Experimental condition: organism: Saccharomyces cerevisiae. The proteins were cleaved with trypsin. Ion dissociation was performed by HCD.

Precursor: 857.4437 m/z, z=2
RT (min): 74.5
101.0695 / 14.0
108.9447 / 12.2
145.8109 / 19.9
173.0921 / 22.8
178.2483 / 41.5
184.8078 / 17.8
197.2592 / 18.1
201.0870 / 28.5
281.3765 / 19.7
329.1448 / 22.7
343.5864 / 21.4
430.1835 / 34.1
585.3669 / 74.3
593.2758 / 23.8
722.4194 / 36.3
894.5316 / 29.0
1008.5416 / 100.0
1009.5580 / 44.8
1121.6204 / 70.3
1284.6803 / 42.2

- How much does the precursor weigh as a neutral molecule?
  The calculation (m/z − 1.00728) × 2 returns 1712.873 Da.

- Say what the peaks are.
  585.3669 -> y5 | 722.4194 -> y6 +H | 1008.5416 -> y9 +NTA | 1121.6204 -> y10 +I | 1284.6803 -> y11 +Y | 201.0870 -> b2 +AE | 329.1448 -> b3 +Q | 173.0921 -> a2 | 101.0695 -> imm. Q

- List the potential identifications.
  AEQTYINTAHPDLLK (prob. 99%)

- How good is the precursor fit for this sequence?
  The error is -0.3 ppm relative to the theoretical m/z of 857.4440.

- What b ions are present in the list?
  b2 and b3.

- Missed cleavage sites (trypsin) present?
  No site was missed.